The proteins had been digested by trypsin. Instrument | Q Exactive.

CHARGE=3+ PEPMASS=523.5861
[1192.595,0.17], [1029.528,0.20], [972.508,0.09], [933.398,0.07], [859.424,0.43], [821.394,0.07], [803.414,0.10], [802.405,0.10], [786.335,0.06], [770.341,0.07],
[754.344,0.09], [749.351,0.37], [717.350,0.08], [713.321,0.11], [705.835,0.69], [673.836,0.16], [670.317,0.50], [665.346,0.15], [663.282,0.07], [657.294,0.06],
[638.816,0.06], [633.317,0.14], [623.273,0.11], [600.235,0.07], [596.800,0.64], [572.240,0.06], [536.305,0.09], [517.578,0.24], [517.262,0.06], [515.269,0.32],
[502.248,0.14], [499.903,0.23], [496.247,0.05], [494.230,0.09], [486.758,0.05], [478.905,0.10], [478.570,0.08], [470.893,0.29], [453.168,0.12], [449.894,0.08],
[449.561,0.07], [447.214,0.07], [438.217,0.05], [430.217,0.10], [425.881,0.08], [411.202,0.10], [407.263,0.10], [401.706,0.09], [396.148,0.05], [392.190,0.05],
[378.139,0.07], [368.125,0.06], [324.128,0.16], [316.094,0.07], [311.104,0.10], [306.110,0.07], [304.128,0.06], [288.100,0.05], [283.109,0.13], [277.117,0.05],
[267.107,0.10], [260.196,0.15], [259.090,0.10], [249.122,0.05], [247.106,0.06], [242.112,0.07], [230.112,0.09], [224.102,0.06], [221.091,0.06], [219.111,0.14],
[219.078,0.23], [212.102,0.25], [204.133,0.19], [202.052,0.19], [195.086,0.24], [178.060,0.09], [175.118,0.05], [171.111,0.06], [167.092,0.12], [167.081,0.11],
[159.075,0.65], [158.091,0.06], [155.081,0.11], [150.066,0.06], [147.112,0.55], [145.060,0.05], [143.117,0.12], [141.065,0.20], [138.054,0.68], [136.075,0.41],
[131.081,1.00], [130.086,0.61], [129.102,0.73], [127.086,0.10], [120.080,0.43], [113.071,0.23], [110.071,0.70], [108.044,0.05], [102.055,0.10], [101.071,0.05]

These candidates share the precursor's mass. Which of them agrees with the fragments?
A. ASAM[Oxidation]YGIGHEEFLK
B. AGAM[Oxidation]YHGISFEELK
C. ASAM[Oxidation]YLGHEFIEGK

Option A. b and y ions matched in the spectrum: 21 for A, 5 for B and 14 for C.

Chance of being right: 99%
Peak labels:
| m/z | ion |
|---|---|
| 102.055 | imm(E) |
| 110.071 | imm(H) |
| 120.080 | imm(F) |
| 129.102 | y1-H2O |
| 130.086 | y1-NH3 |
| 131.081 | a2 |
| 136.075 | imm(Y) |
| 141.065 | b2-H2O |
| 143.117 | int. GI-CO |
| 147.112 | y1 |
| 159.075 | b2 |
| 167.092 | int. GH-CO |
| 171.111 | int. GI |
| 195.086 | int. GH |
| 204.133 | y3^2 |
| 212.102 | b3-H2O |
| 219.078 | int. AM[Oxidation] |
| 221.091 | int. YG |
| 230.112 | b3 |
| 249.122 | int. EF-CO |
| 259.090 | int. EE |
| 260.196 | y2 |
| 267.107 | int. HE |
| 277.117 | int. EF |
| 283.109 | int. M[Oxidation]Y-CO |
| 288.100 | int. SAM[Oxidation]-H2O |
| 306.110 | int. SAM[Oxidation] |
| 311.104 | int. M[Oxidation]Y |
| 324.128 | int. GHE |
| 368.125 | int. M[Oxidation]YG |
| 378.139 | int. HEE-H2O |
| 396.148 | int. HEE |
| 401.706 | y6^2 |
| 407.263 | y3 |
| 430.217 | y7^2 |
| 447.214 | y11^3 |
| 453.168 | int. GHEE |
| 470.893 | y12^3 |
| 486.758 | y8^2 |
| 499.903 | y13^3 |
| 502.248 | prec-CH4SO^3 |
| 515.269 | y9^2 |
| 517.578 | prec-H2O^3 |
| 536.305 | y4 |
| 596.800 | y10^2 |
| 665.346 | y5 |
| 670.317 | y11^2 |
| 673.836 | y12-CH4SO^2 |
| 705.835 | y12^2 |
| 717.350 | y13-CH4SO^2 |
| 749.351 | y13^2 |
| 802.405 | y6 |
| 803.414 | y6 M+1 |
| 859.424 | y7 |
| 972.508 | y8 |
| 1029.528 | y9 |
| 1192.595 | y10 |